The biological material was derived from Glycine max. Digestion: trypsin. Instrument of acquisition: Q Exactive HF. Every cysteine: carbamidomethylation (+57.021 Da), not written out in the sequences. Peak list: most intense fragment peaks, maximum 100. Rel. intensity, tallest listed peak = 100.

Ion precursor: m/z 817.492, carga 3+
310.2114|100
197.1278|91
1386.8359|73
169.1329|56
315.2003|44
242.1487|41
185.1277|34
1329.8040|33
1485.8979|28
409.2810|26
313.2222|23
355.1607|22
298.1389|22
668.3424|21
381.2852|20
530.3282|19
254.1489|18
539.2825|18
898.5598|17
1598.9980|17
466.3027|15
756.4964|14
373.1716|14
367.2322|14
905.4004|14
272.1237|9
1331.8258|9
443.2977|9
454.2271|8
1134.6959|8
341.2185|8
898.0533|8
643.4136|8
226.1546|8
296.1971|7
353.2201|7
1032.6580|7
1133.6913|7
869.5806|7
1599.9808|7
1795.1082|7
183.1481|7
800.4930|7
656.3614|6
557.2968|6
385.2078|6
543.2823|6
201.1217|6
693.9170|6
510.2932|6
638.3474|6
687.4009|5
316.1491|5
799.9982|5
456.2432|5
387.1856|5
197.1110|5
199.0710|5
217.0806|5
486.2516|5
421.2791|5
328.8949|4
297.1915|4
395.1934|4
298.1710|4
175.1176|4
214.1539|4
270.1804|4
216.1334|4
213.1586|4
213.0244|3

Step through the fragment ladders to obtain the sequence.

The precursor at m/z 817.492 with charge 3+ has a neutral mass of 2449.454 Da.

The y series goes from the C-terminus, and its starting value is water plus a proton (19.018):
y ion 315.2003: +296.1825 = residues not identified by this step
y ion 443.2977: +128.0974 = K
y ion 530.3282: +87.0305 = S
y ion 643.4136: +113.0854 = L/I
y ion 756.4964: +113.0828 = L/I
y ion 869.5806: +113.0842 = L/I
y ion 1032.6580: +163.0774 = Y
y ion 1133.6913: +101.0333 = T
y ion 1329.8040: +196.1127 = possibly P + V (order not shown)
y ion 1386.8359: +57.0319 = G
y ion 1485.8979: +99.0620 = V
y ion 1598.9980: +113.1001 = L/I
y ion 1795.1082: +196.1102 = possibly P + V (order not shown)
From the last y ion to the intact peptide (MH+): 655.35 = residues not identified by this step

Here is the b series, read from the N-terminus and starting from a proton (1.007):
b2 185.1277: +184.1204 = possibly A + L/I (order not shown)
b3 242.1487: +57.0210 = G
b4 341.2185: +99.0698 = V
b5 456.2432: +115.0247 = D
b6 557.2968: +101.0536 = T
b7 656.3614: +99.0646 = V

So far the sequence reads <184.1204>GVDTV<196.1102>LVG<196.1127>TYLLLSK<296.1825>, with masses in place of the unread parts. L is written for L/I.

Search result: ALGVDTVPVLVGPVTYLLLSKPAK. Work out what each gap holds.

The gap of 184.1204 is AL, calculated 184.121.
The gap of 196.1102 is PV, calculated 196.121.
The gap of 196.1127 is PV, calculated 196.121.
The gap of 296.1825 is PAK, calculated 296.185.
Calculated mass 2449.456 Da; observed 2449.454 Da.

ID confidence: 99%
Peaks accounted for: 169.1329 -> VP-CO internal; 185.1277 -> b2; 197.1278 -> VP internal; 199.0710 -> DT-H2O internal; 201.1217 -> y2-NH3; 213.1586 -> VL internal; 214.1539 -> a3; 216.1334 -> SK internal; 217.0806 -> DT internal; 226.1546 -> KP internal; 242.1487 -> b3; 254.1489 -> VGP internal; 270.1804 -> LGV internal; 272.1237 -> GVD internal; 296.1971 -> VPV internal; 297.1915 -> y3-H2O; 298.1389 -> VDT-H2O internal; 298.1710 -> y3-NH3; 310.2114 -> PVL internal; 313.2222 -> a4; 315.2003 -> y3; 316.1491 -> VDT internal; 341.2185 -> b4; 353.2201 -> VGPV internal; 367.2322 -> LVGP internal; 373.1716 -> GVDT internal; 385.2078 -> LGVD internal; 409.2810 -> VPVL internal; 443.2977 -> y4; 456.2432 -> b5; 466.3027 -> PVLVG internal; 530.3282 -> y5; 539.2825 -> b6-H2O; 557.2968 -> b6; 638.3474 -> b7-H2O; 643.4136 -> y6; 656.3614 -> b7; 693.9170 -> y13++; 756.4964 -> y7; 799.9982 -> y15++; 800.4930 -> y15++ M+1; 869.5806 -> y8; 898.0533 -> y17++; 1032.6580 -> y9; 1133.6913 -> y10; 1134.6959 -> y10 M+1; 1329.8040 -> y12; 1386.8359 -> y13; 1485.8979 -> y14; 1598.9980 -> y15; 1795.1082 -> y17